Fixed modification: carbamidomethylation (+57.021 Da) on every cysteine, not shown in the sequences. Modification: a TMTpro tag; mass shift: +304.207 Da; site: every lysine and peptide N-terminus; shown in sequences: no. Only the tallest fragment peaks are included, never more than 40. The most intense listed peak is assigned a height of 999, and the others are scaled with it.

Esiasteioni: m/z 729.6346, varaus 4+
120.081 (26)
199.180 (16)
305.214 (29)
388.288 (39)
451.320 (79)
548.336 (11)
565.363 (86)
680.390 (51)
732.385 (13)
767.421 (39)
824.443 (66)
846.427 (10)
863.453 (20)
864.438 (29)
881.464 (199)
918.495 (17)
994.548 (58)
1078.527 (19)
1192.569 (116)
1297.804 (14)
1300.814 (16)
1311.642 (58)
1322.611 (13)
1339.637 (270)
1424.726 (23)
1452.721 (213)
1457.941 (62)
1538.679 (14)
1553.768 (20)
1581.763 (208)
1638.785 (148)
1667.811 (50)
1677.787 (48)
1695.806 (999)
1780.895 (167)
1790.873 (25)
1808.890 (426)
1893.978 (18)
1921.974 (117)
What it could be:
* RDENVCNFLEGGLLIGGSDNK (99%)
Modifications: only the fixed ones | Formula: C112[13C]14H205N31[15N]4O41S | Theoretical neutral mass: 2914.5104 Da | Mass error: -0.4 ppm | Bond coverage: 16 of 20 | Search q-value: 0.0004 | Source protein: Adaptor related protein complex 3 subunit sigma 1 (Ap3s1, A0ABK0LFZ5) | Position in protein: 89-109 | Taxon: Rattus norvegicus
Assignments: imm F = 120.081 | intact tag = 305.214 | y1 = 451.320 | y2-17 = 548.336 | y2 = 565.363 | y3 = 680.390 | y4 = 767.421 | y5 = 824.443 | y6-18 = 863.453 | y6-17 = 864.438 | y6 = 881.464 | b5 = 918.495 | y7 = 994.548 | b6 = 1078.527 | b7 = 1192.569 | a8 = 1311.642 | b8-17 = 1322.611 | b8 = 1339.637 | a9 = 1424.726 | b9 = 1452.721 | a10 = 1553.768 | b10 = 1581.763 | b11 = 1638.785 | a12 = 1667.811 | b12-18 = 1677.787 | b12 = 1695.806 | a13 = 1780.895 | b13-18 = 1790.873 | b13 = 1808.890 | a14 = 1893.978 | b14 = 1921.974

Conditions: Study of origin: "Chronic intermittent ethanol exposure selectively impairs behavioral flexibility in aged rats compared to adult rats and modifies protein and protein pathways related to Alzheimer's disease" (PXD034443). Source organism: Rattus norvegicus. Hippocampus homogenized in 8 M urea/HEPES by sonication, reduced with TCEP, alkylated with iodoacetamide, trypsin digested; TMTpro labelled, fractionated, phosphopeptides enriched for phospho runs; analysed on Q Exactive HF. Sample details: material: hippocampus; time: aged (70 weeks old at start); tmt mix: ethanol gavage and water gavage rats; fraction: 2. Protein digestion was performed with trypsin. The measurements were made on Q Exactive HF.